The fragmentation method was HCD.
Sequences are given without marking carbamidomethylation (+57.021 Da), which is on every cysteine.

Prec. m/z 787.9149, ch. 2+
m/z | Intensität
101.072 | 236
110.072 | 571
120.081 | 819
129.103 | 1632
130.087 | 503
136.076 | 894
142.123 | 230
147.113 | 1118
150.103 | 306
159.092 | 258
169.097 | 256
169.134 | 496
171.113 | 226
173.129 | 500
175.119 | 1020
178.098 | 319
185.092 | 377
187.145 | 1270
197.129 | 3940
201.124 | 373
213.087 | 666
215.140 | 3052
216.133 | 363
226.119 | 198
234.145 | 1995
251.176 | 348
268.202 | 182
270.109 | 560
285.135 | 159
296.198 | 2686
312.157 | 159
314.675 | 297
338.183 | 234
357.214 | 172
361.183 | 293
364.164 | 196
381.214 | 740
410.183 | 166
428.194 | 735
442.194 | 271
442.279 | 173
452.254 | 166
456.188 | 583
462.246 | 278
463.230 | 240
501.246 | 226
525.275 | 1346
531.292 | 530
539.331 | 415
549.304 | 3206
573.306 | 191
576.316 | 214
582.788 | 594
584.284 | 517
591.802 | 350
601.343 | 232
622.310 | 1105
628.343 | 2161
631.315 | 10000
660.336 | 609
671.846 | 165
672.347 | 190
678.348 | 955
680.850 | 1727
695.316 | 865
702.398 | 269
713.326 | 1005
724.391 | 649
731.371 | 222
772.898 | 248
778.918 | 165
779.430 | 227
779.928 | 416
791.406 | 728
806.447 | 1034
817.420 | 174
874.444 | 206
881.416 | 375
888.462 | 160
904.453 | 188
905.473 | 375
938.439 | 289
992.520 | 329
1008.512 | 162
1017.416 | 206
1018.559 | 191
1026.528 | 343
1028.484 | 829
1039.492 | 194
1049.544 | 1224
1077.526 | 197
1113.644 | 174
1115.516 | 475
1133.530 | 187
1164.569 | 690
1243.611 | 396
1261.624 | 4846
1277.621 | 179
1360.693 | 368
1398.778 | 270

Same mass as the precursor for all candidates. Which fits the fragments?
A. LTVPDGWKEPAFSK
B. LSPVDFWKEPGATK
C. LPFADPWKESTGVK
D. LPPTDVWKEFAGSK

A

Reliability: 99%
Annotated peaks: 120.081 (Imm-F), 129.103 (y1-H2O), 130.087 (y1-NH3), 147.113 (y1), 159.092 (Imm-W), 169.097 (internal-PA), 173.129 (internal-TV-CO), 185.092 (internal-PD-CO), 187.145 (a2), 197.129 (b2-H2O), 201.124 (internal-TV), 213.087 (internal-PD), 215.140 (b2), 216.133 (y2-H2O), 234.145 (y2), 270.109 (internal-PDG), 296.198 (b3-H2O), 312.157 (internal-VPD), 381.214 (y3), 452.254 (y4), 456.188 (internal-PDGW), 501.246 (internal-GWKE), 525.275 (y9^2+), 531.292 (y5-H2O), 549.304 (y5), 582.788 (y10^2+), 584.284 (internal-PDGWK), 622.310 (y11-H2O^2+), 631.315 (y11^2+), 660.336 (y6-H2O), 671.846 (y12-H2O^2+), 672.347 (y12-H2O^2+ iso1), 678.348 (y6), 680.850 (y12^2+), 713.326 (internal-PDGWKE), 731.371 (y13^2+), 778.918 (prec-H2O^2+), 806.447 (y7), 992.520 (y8), 1008.512 (b9-H2O), 1026.528 (b9), 1049.544 (y9), 1164.569 (y10), 1243.611 (y11-H2O), 1261.624 (y11), 1360.693 (y12)